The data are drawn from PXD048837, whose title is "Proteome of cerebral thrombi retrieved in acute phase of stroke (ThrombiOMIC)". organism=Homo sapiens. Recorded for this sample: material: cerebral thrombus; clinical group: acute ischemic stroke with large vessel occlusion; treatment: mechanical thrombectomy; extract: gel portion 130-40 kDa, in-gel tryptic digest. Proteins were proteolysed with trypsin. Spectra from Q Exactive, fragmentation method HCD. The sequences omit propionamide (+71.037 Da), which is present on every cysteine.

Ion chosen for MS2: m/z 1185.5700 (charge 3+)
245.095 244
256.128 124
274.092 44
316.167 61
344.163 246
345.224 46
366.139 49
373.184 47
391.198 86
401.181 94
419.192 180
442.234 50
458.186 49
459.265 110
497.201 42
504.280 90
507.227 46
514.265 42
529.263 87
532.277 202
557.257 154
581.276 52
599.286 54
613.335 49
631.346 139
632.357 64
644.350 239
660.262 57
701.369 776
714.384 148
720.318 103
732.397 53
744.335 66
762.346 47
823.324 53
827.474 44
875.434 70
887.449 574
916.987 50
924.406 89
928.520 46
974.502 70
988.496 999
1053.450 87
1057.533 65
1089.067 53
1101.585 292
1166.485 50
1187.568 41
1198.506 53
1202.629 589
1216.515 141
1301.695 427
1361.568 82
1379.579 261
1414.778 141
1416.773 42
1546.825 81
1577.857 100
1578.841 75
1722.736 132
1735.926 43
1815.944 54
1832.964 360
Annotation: [(345.224, "y3+ +IGR"), (459.265, "y4+ +N"), (644.350, "y6+ +GQ"), (701.369, "y7+ +G"), (887.449, "y8+ +W"), (988.496, "y9+ +T"), (1101.585, "y10+ +I"), (1202.629, "y11+ +T"), (1301.695, "y12+ +V"), (1414.778, "y13+ +I"), (1577.857, "y14+ +Y"), (1735.926, "y16+ +GT"), (1832.964, "y17+ +P"), (916.987, "y17++"), (458.186, "b5+"), (557.257, "b6+ +V"), (720.318, "b7+ +Y"), (924.406, "b9+ +GF"), (1053.450, "b10+ +E"), (1216.515, "b11+ +Y"), (1379.579, "b12+ +Y"), (1722.736, "b15+ +PM[Oxidation]V"), (1815.944, "y17-NH3+"), (1198.506, "b11-H2O+"), (1361.568, "b12-H2O+"), (529.263, "a6+"), (245.095, "int PM[Oxidation]"), (256.128, "int PGT"), (344.163, "int PM[Oxidation]V"), (419.192, "int PGTY"), (497.201, "int YGFE"), (507.227, "int YPM[Oxidation]V"), (532.277, "int PGTYI"), (599.286, "int PM[Oxidation]VPGT"), (631.346, "int PGTYIV")]
Putative IDs: {"DLGDGVYGFEYYPM[Oxidation]VPGTYIVTITWGGQNIGR": "firm"}
Mods: oxidation on M14
Chemical formula: C164H236N38O49S
Monoisotopic mass: 3553.6864 Da
Precursor error: +0.5 ppm
Share of listed intensity explained: 80%
Cleavages seen: 20 of 31
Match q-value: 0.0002
From protein: Filamin-A (FLNA, P21333)
Position in protein: 532-563
Organism: Homo sapiens
Observed mass: 3553.688 Da